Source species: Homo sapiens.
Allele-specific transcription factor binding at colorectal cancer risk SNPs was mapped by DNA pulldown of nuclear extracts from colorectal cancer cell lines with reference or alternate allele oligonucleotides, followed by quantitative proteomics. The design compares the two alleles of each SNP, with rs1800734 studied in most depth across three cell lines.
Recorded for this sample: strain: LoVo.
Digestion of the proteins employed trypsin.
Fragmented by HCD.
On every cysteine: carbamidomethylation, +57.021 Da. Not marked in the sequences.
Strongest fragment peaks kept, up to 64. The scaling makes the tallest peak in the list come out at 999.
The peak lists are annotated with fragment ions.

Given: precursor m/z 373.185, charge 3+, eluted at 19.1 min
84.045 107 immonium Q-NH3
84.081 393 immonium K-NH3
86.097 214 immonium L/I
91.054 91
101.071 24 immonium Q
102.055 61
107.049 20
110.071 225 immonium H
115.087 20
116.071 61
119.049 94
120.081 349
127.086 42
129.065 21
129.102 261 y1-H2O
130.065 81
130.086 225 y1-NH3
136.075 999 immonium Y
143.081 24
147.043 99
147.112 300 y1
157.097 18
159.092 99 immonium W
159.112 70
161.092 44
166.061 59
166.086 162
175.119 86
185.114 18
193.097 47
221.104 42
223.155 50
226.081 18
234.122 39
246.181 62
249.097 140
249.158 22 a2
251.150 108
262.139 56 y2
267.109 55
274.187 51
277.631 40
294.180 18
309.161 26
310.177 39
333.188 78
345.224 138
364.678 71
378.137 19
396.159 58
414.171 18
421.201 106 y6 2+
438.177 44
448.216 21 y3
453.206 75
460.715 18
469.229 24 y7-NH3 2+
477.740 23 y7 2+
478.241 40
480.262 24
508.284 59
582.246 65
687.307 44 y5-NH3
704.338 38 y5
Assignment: YLHQQWDK (99%)
Mods: none | Share of listed intensity explained: 53% | Source protein: DET1- and DDB1-associated protein 1 (DDA1, Q9BW61) | Location: 58-65 | Residues whose order the peaks leave open: none